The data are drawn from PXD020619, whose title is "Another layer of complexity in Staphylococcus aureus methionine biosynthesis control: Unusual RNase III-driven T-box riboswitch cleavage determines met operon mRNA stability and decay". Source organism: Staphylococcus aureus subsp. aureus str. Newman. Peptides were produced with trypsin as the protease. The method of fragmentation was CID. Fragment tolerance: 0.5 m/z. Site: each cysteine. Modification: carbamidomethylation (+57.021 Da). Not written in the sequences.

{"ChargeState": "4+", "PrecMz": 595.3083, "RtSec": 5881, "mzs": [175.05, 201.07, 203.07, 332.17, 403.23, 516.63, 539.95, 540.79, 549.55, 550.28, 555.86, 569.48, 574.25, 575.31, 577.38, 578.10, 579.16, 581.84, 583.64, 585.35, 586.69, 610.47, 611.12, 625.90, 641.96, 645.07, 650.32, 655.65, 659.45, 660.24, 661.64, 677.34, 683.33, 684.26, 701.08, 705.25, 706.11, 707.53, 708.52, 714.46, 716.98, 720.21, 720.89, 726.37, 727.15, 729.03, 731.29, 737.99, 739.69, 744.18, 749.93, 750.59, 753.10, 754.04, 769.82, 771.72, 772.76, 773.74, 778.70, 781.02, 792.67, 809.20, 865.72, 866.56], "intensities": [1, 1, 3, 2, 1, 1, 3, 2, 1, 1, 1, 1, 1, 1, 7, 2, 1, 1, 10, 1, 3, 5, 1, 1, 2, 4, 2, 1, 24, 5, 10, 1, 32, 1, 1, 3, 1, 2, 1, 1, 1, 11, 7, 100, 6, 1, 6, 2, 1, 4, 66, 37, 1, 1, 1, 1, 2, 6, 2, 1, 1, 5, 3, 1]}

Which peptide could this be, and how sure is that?
MAEAFVLAHELGHAGHFTLAQK
Match probability: 99%
Alternatives: none

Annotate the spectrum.
y11^2 = 583.64, y14^2 = 773.74, y15^2 = 809.20, y16^2 = 865.72, y16^3 = 577.38, y17^3 = 610.47, y18^3 = 659.45, y19^3 = 683.33, y20^3 = 726.37, y21^3 = 749.93, b2 = 203.07, y20-H2O^3 = 720.21

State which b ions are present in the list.
b2.

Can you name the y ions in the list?
y11, y14, y15, y16, y17, y18, y19, y20 and y21.